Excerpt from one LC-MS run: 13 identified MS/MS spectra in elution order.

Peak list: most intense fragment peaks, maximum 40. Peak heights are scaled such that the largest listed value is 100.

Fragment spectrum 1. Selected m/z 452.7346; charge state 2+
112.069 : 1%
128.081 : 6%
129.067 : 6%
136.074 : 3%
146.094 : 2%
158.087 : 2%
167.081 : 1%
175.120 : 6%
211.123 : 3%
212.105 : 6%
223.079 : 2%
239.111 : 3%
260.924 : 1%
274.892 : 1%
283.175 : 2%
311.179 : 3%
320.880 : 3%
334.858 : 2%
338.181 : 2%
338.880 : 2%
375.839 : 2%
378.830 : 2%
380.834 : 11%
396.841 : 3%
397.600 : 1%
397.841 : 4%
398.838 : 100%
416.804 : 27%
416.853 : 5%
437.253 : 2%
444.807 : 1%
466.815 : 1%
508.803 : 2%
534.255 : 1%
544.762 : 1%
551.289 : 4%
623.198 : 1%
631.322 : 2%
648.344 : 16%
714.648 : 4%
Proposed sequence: QQPNVYR
Certainty: very high
Formula: C39H61N13O12; Precursor error: -1.8 ppm; Intensity explained: 15%; Protein match: Tryptophan synthase beta chain (trpB, P06561); Stretches of unproven order: none
Peaks accounted for: 136.074 is immonium Y, 175.120 is y1, 239.111 is b2-H2O, 338.181 is y2, 437.253 is y3, 551.289 is y4, 631.322 is y5-NH3, 648.344 is y5

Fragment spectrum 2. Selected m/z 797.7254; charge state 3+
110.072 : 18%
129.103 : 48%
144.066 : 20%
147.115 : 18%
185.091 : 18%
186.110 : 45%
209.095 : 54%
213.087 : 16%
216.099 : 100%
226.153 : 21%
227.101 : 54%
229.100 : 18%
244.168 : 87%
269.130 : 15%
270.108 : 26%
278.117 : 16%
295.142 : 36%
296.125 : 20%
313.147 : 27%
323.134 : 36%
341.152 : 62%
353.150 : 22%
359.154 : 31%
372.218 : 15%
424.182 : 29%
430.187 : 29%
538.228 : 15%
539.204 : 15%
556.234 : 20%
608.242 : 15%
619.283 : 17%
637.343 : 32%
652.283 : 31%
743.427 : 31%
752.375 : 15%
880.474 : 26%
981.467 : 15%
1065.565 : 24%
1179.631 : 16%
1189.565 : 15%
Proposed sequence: [Acetyl]-TTNAPDGATNNINNAHSGAVGKPK
Certainty: high
Formula: C98H159N33O37; Precursor error: -1.3 ppm; Intensity explained: 42%; Protein match: Hypothetical membrane protein (Cgl1593, Q8NQ54); Stretches of unproven order: T2-N3, P5-I12, N14-H16, S17-K22
Peaks accounted for: 110.072 is immonium H, 144.066 is b1, 147.115 is y1, 226.153 is y2-H2O, 227.101 is b2-H2O, 244.168 is y2, 270.108 is PDG internal, 341.152 is b3-H2O, 359.154 is b3, 372.218 is y8²⁺, 430.187 is b4, 556.234 is PDGATN internal, 743.427 is y8, 752.375 is y15-NH3²⁺, 1065.565 is y11, 1179.631 is y12

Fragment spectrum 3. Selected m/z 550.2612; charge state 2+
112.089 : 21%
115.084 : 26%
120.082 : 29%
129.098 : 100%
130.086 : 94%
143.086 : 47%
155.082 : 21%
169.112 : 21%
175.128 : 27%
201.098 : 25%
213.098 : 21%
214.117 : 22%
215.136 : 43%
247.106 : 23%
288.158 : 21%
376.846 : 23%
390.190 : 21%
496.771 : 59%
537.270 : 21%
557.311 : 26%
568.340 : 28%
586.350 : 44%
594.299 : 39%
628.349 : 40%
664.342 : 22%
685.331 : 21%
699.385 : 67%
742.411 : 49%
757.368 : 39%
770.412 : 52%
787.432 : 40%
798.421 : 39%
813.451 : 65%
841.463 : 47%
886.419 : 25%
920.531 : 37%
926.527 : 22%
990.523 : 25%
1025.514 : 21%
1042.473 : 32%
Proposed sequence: AAAEYGFASGR
Certainty: high
Formula: C48H70N14O16; Precursor error: -1.4 ppm; Intensity explained: 14%; Protein match: Threonine synthase (thrC, P23669); Stretches of unproven order: F7-R11
Peaks accounted for: 115.084 is a2, 120.082 is immonium F, 214.117 is b3, 537.270 is y5, 594.299 is y6, 757.368 is y7, 886.419 is y8

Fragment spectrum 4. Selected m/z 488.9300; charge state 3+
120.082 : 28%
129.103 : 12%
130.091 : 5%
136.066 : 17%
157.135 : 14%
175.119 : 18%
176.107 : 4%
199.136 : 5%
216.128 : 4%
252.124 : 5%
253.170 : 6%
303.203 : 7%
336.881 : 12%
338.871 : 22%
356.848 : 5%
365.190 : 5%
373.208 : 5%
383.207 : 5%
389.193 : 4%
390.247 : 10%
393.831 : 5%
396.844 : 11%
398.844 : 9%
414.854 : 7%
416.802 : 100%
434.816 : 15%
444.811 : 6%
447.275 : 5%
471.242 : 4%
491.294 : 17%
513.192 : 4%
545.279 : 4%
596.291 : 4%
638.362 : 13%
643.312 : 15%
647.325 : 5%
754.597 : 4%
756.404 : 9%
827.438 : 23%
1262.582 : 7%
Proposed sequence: ALLREEDFTSKR
Certainty: high
Formula: C63H105N19O21; Precursor error: -3.5 ppm; Intensity explained: 27%; Protein match: Pyruvate carboxylase (Cgl0689, H7C7K2); Stretches of unproven order: A1-D7, S10-K11
Peaks accounted for: 120.082 is immonium F, 157.135 is a2, 175.119 is y1, 390.247 is y3, 491.294 is y4, 638.362 is y5, 827.438 is b7

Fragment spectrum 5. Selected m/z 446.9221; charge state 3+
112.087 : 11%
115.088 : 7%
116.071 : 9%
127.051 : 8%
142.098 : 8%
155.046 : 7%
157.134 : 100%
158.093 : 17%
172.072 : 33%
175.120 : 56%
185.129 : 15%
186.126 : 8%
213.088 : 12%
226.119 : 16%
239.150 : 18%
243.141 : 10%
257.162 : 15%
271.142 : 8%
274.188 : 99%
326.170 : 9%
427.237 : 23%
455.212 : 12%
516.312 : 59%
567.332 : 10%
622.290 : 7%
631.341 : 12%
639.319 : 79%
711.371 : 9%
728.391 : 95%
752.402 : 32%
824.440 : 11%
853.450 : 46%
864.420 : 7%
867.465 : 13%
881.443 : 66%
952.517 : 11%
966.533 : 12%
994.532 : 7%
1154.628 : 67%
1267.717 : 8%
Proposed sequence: ALGNVRPDLEVR
Certainty: very high
Formula: C57H99N19O18; Precursor error: +2.2 ppm; Intensity explained: 63%; Protein match: Small ribosomal subunit protein uS7 (rpsG, Q8NT20); Stretches of unproven order: G3-R6, L9-E10
Peaks accounted for: 112.087 is immonium R-NH3, 157.134 is a2, 158.093 is y1-NH3, 172.072 is GN internal, 175.120 is y1, 185.129 is b2, 213.088 is PD internal, 257.162 is y2-NH3, 271.142 is GNV internal, 274.188 is y2, 326.170 is PDL internal, 455.212 is PDLE internal, 516.312 is y4, 631.341 is y5, 711.371 is y6-NH3, 728.391 is y6, 867.465 is y7-NH3, 966.533 is y8-NH3, 1154.628 is y10, 1267.717 is y11

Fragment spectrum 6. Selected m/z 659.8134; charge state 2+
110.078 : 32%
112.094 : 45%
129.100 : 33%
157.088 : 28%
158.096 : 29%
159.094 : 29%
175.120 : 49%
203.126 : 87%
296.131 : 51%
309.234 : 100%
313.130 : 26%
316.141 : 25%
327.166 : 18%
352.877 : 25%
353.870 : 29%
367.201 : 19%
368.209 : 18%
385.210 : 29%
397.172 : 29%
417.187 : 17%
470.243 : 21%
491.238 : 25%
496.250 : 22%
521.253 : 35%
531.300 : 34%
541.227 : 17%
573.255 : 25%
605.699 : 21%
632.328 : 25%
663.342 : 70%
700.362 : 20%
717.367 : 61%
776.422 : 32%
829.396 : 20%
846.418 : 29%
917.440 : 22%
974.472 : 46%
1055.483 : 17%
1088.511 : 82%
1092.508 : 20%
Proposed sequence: VMNGAEWEQVR
Certainty: very high
Formula: C56H87N17O18S; Precursor error: -1.0 ppm; Intensity explained: 25%; Protein match: HTH-type transcriptional activator RamA (ramA, Q8NML3); Stretches of unproven order: V1-M2, W7-V10
Peaks accounted for: 159.094 is immonium W, 175.120 is y1, 717.367 is y5, 829.396 is y6-NH3, 846.418 is y6, 917.440 is y7, 974.472 is y8, 1088.511 is y9

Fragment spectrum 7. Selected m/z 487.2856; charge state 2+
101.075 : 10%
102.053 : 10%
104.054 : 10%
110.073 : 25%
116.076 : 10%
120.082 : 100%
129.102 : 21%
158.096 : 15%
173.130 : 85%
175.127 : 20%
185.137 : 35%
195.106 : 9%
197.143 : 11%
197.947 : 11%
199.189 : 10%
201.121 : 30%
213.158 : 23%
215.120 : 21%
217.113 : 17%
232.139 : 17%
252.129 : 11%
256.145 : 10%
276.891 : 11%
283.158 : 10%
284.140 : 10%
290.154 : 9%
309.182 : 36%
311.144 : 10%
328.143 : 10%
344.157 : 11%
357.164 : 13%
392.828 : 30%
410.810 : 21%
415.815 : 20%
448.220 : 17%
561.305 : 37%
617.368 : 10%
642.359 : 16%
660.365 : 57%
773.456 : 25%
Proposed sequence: SIIVLSEGR
Certainty: very high
Formula: C42H76N12O14; Precursor error: -3.8 ppm; Intensity explained: 34%; Protein match: Adenosylhomocysteinase (ahcY, Q8NSC4); Stretches of unproven order: S1-I2, S6-E7, G8-R9
Peaks accounted for: 173.130 is a2, 201.121 is b2, 232.139 is y2, 344.157 is y3-NH3, 448.220 is y4, 561.305 is y5, 642.359 is y6-H2O, 660.365 is y6, 773.456 is y7

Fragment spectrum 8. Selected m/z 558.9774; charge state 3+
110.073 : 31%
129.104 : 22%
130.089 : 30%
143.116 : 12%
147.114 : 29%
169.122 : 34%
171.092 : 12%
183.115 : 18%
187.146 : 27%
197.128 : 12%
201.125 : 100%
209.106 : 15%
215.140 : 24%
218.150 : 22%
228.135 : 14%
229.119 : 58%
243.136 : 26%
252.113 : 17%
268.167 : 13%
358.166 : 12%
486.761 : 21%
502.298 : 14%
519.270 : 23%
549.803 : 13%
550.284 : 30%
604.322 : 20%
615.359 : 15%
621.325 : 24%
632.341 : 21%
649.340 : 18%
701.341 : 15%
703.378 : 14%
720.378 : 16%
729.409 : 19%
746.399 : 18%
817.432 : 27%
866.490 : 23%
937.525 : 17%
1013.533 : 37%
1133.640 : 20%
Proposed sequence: IDIEAPVAHNINAVAK
Certainty: high
Formula: C74H123N21O23; Precursor error: +0.2 ppm; Intensity explained: 47%; Protein match: Fructose-1,6-bisphosphatase class 2 (glpX, Q6M6E7); Stretches of unproven order: I1-D2, I3-A5, P6-V7, H9-I11, N12-V14
Peaks accounted for: 110.073 is immonium H, 147.114 is y1, 197.128 is PV internal, 201.125 is a2, 218.150 is y2, 228.135 is NI internal, 229.119 is b2, 243.136 is y5-NH3²⁺, 268.167 is APV internal, 502.298 is y5, 519.270 is PVAHN internal, 621.325 is b6-H2O, 720.378 is b14-H2O²⁺, 866.490 is y8, 937.525 is y9, 1133.640 is y11

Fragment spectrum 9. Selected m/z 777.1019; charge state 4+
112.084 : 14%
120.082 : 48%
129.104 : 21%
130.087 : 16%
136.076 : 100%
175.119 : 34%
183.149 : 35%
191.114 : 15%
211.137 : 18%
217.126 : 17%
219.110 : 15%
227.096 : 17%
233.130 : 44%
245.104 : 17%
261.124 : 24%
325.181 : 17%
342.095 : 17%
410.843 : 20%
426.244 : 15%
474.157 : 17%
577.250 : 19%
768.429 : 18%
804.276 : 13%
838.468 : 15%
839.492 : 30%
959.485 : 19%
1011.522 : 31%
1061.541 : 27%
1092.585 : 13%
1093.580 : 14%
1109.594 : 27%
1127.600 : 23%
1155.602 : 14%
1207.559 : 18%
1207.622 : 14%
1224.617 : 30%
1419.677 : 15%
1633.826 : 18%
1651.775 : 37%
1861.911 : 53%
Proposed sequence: FADNEDEPYYPINTPDDRDMLKQYR
Certainty: high
Formula: C136H197N35O47S; Precursor error: -1.2 ppm; Intensity explained: 49%; Protein match: UDP-galactopyranose mutase (Cgl2888, Q8NLQ1); Stretches of unproven order: F1-A2, D3-D6, E7-Y10, P11-I12, N13-D16, R18-D19, M20-Y24
Peaks accounted for: 120.082 is immonium F, 136.076 is immonium Y, 175.119 is y1, 219.110 is b2, 233.130 is PY-CO internal, 261.124 is PY internal, 804.276 is b7-NH3, 838.468 is y6, 1109.594 is y8, 1207.559 is y19²⁺, 1224.617 is y9, 1419.677 is y11-NH3, 1651.775 is y13, 1861.911 is y15

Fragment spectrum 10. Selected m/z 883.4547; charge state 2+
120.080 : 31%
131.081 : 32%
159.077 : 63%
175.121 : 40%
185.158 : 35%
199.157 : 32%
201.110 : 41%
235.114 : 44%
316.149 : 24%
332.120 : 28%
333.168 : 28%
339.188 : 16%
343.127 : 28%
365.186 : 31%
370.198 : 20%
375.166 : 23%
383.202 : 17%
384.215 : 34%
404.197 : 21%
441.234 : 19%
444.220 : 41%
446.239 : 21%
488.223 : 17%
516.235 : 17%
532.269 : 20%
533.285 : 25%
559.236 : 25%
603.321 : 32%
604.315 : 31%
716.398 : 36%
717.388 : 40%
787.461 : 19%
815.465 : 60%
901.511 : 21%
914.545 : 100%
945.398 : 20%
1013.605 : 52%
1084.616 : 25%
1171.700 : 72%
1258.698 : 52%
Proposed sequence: SASDFSSAVVVLAAGAGTR
Certainty: very high
Formula: C75H124N22O27; Precursor error: -3.3 ppm; Intensity explained: 48%; Protein match: Bifunctional protein GlmU (glmU, Q8NRU8); Stretches of unproven order: S1-A2, S3-F5, S7-A8, A13-T18
Peaks accounted for: 120.080 is immonium F, 131.081 is a2, 159.077 is b2, 175.121 is y1, 343.127 is b4-H2O, 444.220 is y5-NH3, 603.321 is y7, 716.398 is y8, 815.465 is y9, 914.545 is y10, 1013.605 is y11, 1171.700 is y13, 1258.698 is y14

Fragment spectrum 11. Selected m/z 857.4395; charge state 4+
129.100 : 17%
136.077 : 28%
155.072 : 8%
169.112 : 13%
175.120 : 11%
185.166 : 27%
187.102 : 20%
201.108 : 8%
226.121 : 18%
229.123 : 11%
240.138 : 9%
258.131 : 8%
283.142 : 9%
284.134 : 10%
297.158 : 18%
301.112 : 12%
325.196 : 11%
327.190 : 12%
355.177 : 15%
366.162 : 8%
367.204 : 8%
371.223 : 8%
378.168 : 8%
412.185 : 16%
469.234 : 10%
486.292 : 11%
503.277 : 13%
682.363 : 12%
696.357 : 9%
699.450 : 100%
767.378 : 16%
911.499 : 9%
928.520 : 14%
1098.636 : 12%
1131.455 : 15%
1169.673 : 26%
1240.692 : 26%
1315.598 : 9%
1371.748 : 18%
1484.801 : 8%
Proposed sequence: VSQLPQGEGLNAANGEYVDLMAAGINDPVKVTR
Certainty: high
Formula: C147H240N42O50S; Precursor error: +1.2 ppm; Intensity explained: 54%; Protein match: Chaperonin GroEL 2 (groEL2, Q8NM64); Stretches of unproven order: V1-D19, G24-I25, N26-D27, P28-T32
Peaks accounted for: 136.077 is immonium Y, 175.120 is y1, 226.121 is PQ internal, 283.142 is PQG internal, 297.158 is b3-H2O, 301.112 is NGE internal, 378.168 is YVD internal, 412.185 is PQGE internal, 699.450 is y6, 911.499 is y8-NH3, 928.520 is y8, 1098.636 is y10, 1169.673 is y11, 1240.692 is y12, 1371.748 is y13, 1484.801 is y14

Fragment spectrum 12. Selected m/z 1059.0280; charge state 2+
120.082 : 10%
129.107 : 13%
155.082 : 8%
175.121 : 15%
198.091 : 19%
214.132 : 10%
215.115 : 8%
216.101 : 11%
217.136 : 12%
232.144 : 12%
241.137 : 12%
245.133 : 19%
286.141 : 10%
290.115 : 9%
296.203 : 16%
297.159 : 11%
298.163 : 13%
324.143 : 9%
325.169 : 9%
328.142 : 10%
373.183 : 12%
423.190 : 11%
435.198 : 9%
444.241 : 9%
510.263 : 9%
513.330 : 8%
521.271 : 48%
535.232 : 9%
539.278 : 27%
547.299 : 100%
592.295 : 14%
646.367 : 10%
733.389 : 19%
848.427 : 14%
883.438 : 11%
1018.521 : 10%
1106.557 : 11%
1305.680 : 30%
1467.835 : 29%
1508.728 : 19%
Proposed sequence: [Gln->pyro-Glu]-QLVNTASDSLSGLDSVPFAGR
Certainty: high
Formula: C91H145N25O33; Precursor error: -1.0 ppm; Intensity explained: 49%; Protein match: 5-methyltetrahydropteroyltriglutamate--homocysteine methyltransferase (metE, Q8NRB3); Stretches of unproven order: Q1-T5, A6-D8, S9-S11, G12-L13, P17-A19
Peaks accounted for: 120.082 is immonium F, 175.121 is y1, 215.115 is y2-NH3, 232.144 is y2, 286.141 is GLD internal, 521.271 is b5-H2O, 539.278 is b5, 547.299 is y5, 646.367 is y6, 733.389 is y7, 848.427 is y8, 1018.521 is y10, 1305.680 is y13

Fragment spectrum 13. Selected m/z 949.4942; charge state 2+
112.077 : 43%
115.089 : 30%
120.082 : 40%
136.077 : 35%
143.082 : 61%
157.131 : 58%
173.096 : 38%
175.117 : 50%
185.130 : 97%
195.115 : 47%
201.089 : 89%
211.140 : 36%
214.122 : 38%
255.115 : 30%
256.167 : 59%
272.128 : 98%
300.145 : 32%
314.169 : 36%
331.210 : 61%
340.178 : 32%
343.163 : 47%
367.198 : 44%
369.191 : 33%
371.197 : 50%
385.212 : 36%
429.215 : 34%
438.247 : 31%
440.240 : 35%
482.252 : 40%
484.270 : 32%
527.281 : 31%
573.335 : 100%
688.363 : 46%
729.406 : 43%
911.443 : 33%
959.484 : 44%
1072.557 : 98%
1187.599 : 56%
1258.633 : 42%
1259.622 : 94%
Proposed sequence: LAAAEAIADIAAEDLEVGR
Certainty: very high
Formula: C81H136N22O30; Precursor error: -2.9 ppm; Intensity explained: 51%; Protein match: Malic enzyme (Cgl3007, Q8NLD5); Stretches of unproven order: L1-A2, A4-A6, A11-E13, L15-E16, V17-G18
Peaks accounted for: 157.131 is a2, 175.117 is y1, 185.130 is b2, 214.122 is AAA internal, 256.167 is b3, 272.128 is AAE internal, 331.210 is y3, 343.163 is AAAE internal, 371.197 is AIAD internal, 385.212 is AEAI internal, 527.281 is b6, 573.335 is y5, 688.363 is y6, 959.484 is y9, 1072.557 is y10, 1187.599 is y11, 1258.633 is y12

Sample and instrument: Organism: Corynebacterium glutamicum ATCC 13032. Conditions of this sample: strain: ATCC 13032; genotype: wild type; material: cells; medium: glucose minimal medium; time: late exponential phase; treatment: regular iron; dose: 36 µM iron. The digestion used trypsin. The mass spectrometer was TripleTOF 6600.